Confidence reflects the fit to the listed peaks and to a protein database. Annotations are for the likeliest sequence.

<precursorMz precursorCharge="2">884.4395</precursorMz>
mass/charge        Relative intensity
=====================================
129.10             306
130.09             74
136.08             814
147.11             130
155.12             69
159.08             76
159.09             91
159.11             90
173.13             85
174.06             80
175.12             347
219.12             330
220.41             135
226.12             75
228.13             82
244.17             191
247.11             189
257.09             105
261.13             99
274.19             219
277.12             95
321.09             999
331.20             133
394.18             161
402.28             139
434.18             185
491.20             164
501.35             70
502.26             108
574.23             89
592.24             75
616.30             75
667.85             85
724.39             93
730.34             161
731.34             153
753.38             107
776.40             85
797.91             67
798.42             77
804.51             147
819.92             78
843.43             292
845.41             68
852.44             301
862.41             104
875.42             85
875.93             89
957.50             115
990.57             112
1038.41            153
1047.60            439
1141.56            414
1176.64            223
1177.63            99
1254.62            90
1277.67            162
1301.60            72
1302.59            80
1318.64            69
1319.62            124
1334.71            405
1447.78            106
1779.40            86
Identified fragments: [(159.08, "int GT"), (174.06, "b(1)"), (175.12, "y(1)"), (257.09, "b(2)-CH4SO"), (261.13, "int M(ox)L"), (274.19, "y(2)"), (321.09, "b(2)"), (402.28, "y(3)"), (434.18, "b(3)"), (491.20, "b(4)"), (501.35, "y(4)"), (574.23, "b(5)-H2O"), (592.24, "b(5)"), (667.85, "y(13)²⁺"), (724.39, "y(14)²⁺"), (797.91, "y(15)²⁺"), (798.42, "y(15)²⁺ 13C"), (804.51, "y(7)"), (852.44, "parent-CH4SO²⁺"), (875.93, "parent-NH3²⁺"), (990.57, "y(9)"), (1047.60, "y(10)"), (1176.64, "y(11)"), (1277.67, "y(12)"), (1334.71, "y(13)"), (1447.78, "y(14)")]
Proposed peptide: (ac)-MM(ox)LGTEGGEGFVVKVR
Certainty: firm
Formula: C76H126N20O24S2
Calculated mass: 1766.8695 Da
Mass error: -2.9 ppm
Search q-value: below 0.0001
Species: Homo sapiens
Measured neutral mass: 1766.864 Da

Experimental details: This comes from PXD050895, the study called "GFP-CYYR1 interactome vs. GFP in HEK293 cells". Derived from Homo sapiens. Recorded for this sample: strain: HEK293; material: cell lysate; extract: GFP-Trap affinity pull-down. The peptides result from digestion with trypsin. The peptide ions were fragmented by HCD; the mass spectrometer was Q Exactive HF-X.